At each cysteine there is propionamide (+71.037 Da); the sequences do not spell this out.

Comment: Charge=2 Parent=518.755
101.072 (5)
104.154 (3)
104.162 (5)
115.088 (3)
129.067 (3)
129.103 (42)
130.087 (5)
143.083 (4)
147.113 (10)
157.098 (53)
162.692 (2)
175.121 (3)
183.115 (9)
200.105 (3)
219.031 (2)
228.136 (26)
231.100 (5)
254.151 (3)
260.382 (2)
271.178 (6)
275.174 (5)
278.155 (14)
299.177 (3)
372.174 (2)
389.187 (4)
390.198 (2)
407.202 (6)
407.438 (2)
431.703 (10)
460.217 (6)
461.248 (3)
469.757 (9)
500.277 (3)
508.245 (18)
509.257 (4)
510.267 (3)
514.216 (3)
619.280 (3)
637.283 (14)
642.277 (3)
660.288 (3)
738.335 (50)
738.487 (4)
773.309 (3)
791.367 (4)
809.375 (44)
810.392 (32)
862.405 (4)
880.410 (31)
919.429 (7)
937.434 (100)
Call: VGAATETEMK, 0.99
Modifications: none
Calculated mass: 1035.4907 Da
Intensity explained: 81%
Bonds covered: 9 of 9
Measured neutral mass: 1035.495 Da
Cleavage: one end was not made by the enzyme
Order not fixed by the main ion series: none
Ions assigned: internal-GA-CO at 101.072, internal-AA-CO at 115.088, internal-GA at 129.067, a2+ at 129.103, y1-NH3+ at 130.087, internal-AA at 143.083, y1+ at 147.113, b2+ at 157.098, internal-GAA at 200.105, b3+ at 228.136, internal-TE at 231.100, a4+ at 271.178, y2+ at 278.155, b4+ at 299.177, y3-H2O+ at 389.187, y3+ at 407.202, y8-H2O++ at 431.703, y9-H2O++ at 460.217, y4+ at 508.245, y5-H2O+ at 619.280, y5+ at 637.283, y6+ at 738.335, y7-H2O+ at 791.367, y7+ at 809.375, y8-H2O+ at 862.405, y8+ at 880.410, y9-H2O+ at 919.429, y9+ at 937.434

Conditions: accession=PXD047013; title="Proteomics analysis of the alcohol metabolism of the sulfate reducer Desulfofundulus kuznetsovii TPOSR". The sample was sourced from Desulfofundulus sp. TPOSR. Conditions of this sample: strain: TPOSR (DSM 110707); genome: GCF_011393055.1; material: cells; treatment: lactate (20 mM) as electron donor; time: mid-exponential phase. Proteolysis was carried out with trypsin. The instrument was Orbitrap Exploris 480, and the fragmentation method was HCD.